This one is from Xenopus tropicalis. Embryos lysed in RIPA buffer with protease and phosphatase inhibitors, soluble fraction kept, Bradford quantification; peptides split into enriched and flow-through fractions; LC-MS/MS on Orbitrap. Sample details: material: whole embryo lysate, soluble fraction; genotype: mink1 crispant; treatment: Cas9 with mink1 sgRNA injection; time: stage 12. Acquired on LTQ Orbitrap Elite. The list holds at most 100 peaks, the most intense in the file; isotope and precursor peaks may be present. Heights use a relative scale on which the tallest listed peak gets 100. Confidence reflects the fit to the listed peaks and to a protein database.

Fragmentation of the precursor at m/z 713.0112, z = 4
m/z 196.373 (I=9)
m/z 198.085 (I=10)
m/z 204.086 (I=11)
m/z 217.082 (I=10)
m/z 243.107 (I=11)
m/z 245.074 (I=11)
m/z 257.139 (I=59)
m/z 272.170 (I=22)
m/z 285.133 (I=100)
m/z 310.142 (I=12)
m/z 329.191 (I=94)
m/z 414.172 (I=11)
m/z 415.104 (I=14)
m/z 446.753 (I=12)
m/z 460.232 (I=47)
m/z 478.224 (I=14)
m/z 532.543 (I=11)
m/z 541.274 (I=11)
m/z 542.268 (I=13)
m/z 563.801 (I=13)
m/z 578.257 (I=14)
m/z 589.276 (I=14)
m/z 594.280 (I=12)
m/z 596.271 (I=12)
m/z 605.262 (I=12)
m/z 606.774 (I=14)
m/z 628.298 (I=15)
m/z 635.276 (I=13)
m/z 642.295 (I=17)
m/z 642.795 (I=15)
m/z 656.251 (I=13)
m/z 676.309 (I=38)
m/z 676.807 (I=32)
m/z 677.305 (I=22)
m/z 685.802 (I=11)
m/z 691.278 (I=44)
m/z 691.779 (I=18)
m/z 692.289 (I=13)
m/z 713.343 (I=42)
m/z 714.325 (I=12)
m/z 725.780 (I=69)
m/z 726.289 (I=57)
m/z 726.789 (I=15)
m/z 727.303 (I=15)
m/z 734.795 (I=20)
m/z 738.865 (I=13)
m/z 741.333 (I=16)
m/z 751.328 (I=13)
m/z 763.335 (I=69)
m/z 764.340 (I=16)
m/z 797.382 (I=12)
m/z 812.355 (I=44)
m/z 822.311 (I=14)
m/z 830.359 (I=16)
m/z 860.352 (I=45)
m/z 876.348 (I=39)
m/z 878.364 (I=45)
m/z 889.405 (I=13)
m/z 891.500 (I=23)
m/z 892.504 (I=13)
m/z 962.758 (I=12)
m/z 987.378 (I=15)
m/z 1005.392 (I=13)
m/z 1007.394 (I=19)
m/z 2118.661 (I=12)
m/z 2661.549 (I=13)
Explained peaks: 272.170 is y2 | 329.191 is y3 | 460.232 is y4 | 589.276 is y5 | 676.309 is y6 | 763.335 is y7 | 878.364 is y8 | 1007.394 is y9 | 285.133 is b2 | 414.172 is b3 | 691.278 is b13++ | 860.352 is y8-H2O | 478.224 is b9-H3PO4++ | 578.257 is b11-H3PO4++ | 606.774 is b12-H3PO4++ | 642.295 is b13-H3PO4++ | 725.780 is b14-H3PO4++ | 257.139 is a2 | 217.082 is SE internal | 245.074 is ED internal | 642.795 is b13-H3PO4++ isotope | 677.305 is y6 isotope | 691.779 is b13++ isotope | 692.289 is b13++ 2nd isotope | 726.289 is b14-H3PO4++ isotope | 726.789 is b14-H3PO4++ 2nd isotope | 727.303 is b14-H3PO4++ 3rd isotope | 764.340 is y7 isotope
Candidate sequences:
- HFES[+79.9663]TGRASAEGAS[+79.9663]M[+15.9949]M[+15.9949]EDSSEMGPR 0.50
- HFESTGRAS[+79.9663]AEGAS[+79.9663]M[+15.9949]M[+15.9949]EDSSEMGPR 0.25
- HFEST[+79.9663]GRASAEGAS[+79.9663]M[+15.9949]M[+15.9949]EDSSEMGPR 0.20